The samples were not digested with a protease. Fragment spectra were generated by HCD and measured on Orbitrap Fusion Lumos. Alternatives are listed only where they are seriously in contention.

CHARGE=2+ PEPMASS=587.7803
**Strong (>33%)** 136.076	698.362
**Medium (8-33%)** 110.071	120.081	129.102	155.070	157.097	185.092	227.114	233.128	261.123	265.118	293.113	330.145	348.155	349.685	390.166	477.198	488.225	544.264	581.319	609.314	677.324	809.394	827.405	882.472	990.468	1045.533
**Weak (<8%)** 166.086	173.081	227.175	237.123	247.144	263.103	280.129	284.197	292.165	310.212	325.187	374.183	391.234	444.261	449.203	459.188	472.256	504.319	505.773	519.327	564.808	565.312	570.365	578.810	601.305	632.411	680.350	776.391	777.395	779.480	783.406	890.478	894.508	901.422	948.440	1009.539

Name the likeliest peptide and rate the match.
SPYEPLNFHA (confidence 99%)

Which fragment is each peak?
227.114	y2
374.183	y3
488.225	y4
601.305	y5
698.362	y6
349.685	y6++
827.405	y7
990.468	y8
544.264	y9++
185.092	b2
348.155	b3
477.198	b4
948.440	b8
809.394	y7-H2O
330.145	b3-H2O
459.188	b4-H2O
157.097	a2
449.203	a4
233.128	int PY-CO
261.123	int PY
265.118	int YE-CO
293.113	int YE
325.187	int PLN
390.166	int PYE
472.256	int PLNF
609.314	int PLNFH
110.071	Imm-H
120.081	Imm-F
136.076	Imm-Y
Likely interfering peptide: KYVKIFDNF (2+, m/z 587.32): y1 166.086, y2 280.129, b2 292.165, b3 391.234, b4 519.327, b5 632.411, b6 779.480, y6 783.406, y7 882.472, b7 894.508, y8 1045.533